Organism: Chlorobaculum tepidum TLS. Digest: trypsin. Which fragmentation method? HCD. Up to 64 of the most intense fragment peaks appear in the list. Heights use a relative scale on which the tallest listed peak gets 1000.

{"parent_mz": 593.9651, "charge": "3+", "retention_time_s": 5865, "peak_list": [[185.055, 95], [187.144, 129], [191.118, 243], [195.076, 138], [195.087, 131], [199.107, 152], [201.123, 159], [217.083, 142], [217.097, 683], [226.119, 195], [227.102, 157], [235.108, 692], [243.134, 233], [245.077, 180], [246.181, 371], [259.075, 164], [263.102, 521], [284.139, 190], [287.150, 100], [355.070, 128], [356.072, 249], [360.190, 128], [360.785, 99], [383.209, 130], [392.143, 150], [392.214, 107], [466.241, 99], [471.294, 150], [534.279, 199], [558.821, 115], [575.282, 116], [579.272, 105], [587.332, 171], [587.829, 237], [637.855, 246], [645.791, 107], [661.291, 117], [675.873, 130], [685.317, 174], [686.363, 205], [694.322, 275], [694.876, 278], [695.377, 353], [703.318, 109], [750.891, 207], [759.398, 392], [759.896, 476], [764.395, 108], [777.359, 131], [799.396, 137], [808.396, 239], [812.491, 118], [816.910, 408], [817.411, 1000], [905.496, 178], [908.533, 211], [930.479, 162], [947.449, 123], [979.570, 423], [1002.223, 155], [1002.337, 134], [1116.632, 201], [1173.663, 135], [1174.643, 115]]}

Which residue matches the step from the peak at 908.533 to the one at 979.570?
Subtraction gives 71.037, which matches the residue mass of alanine (A) (71.037).

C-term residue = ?
Lysine, i.e. K.

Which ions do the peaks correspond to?
235.11 a2, 246.18 y2, 263.10 b2, 360.19 PYV internal, 392.14 b3, 558.82 y9++, 587.33 y10++, 587.83 y10++ M+1, 637.86 y11++, 686.36 y12-NH3++, 694.88 y12++, 695.38 y12++ M+1, 750.89 y13-NH3++, 759.40 y13++, 759.90 y13++ M+1, 808.40 b14-H2O++, 816.91 y14++, 908.53 y7, 979.57 y8, 1116.63 y9, 1173.66 y10

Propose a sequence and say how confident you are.
FDENTGHAFRPYVVK [99%]